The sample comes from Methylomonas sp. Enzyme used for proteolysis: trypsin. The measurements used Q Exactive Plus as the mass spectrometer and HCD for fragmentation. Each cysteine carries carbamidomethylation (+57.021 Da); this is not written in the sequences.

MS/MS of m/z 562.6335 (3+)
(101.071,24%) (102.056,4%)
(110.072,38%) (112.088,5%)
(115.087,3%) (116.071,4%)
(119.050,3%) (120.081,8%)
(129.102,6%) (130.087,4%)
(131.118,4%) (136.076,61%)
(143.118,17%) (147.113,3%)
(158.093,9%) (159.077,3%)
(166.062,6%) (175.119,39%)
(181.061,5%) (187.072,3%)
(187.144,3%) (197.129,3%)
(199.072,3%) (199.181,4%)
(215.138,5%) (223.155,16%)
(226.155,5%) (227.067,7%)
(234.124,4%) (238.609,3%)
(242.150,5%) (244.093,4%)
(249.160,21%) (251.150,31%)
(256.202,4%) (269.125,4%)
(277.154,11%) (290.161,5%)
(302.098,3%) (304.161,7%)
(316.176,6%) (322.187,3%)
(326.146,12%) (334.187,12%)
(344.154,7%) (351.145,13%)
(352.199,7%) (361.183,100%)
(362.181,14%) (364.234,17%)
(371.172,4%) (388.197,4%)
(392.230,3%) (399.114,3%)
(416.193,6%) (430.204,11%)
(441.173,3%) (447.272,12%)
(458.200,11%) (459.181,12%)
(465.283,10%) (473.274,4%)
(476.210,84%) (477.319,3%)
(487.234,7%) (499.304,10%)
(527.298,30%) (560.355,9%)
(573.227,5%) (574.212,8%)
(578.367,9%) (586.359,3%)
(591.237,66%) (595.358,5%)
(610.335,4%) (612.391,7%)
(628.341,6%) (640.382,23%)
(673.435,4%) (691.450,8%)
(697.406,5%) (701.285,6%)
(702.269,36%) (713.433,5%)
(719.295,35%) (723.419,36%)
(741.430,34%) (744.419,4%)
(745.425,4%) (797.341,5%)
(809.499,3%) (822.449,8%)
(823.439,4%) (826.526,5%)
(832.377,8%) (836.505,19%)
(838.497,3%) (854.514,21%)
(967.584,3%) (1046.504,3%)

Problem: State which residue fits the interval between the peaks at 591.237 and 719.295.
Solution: Gap of 128.058 observed, consistent with residue mass 128.059 for glutamine (Q).

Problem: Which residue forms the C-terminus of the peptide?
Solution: Arginine [R].

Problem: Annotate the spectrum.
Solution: 175.119 -> y1; 304.161 -> y2; 361.183 -> y3; 476.210 -> y4; 238.609 -> y4++; 591.237 -> y5; 719.295 -> y6; 832.377 -> y7; 1046.504 -> y9; 277.154 -> b2; 527.298 -> b4; 640.382 -> b5; 741.430 -> b6; 854.514 -> b7; 158.093 -> y1-NH3; 344.154 -> y3-NH3; 458.200 -> y4-H2O; 459.181 -> y4-NH3; 573.227 -> y5-H2O; 574.212 -> y5-NH3; 701.285 -> y6-H2O; 702.269 -> y6-NH3; 351.145 -> y6-H2O++; 723.419 -> b6-H2O; 836.505 -> b7-H2O; 249.160 -> a2; 499.304 -> a4; 612.391 -> a5; 713.433 -> a6; 159.077 -> GE-CO internal; 187.072 -> GE internal; 187.144 -> IT-CO internal; 197.129 -> IT-H2O internal; 215.138 -> IT internal; 223.155 -> IH-CO internal; 242.150 -> LQ internal; 244.093 -> QD internal; 251.150 -> IH internal; 302.098 -> N[Deamidated]GE internal; 334.187 -> HIT-H2O internal; 352.199 -> HIT internal; 364.234 -> LIH internal; 465.283 -> IHIT internal; 477.319 -> LIHI internal; 101.071 -> immonium Q; 102.056 -> immonium E; 110.072 -> immonium H; 112.088 -> immonium R-NH3; 136.076 -> immonium Y

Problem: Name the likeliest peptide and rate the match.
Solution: YLIHITLLQDN[Deamidated]GER, high

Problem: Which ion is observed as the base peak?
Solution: m/z 361.183 is labelled y3, which refers to the last 3 residues (GER), charge 1+.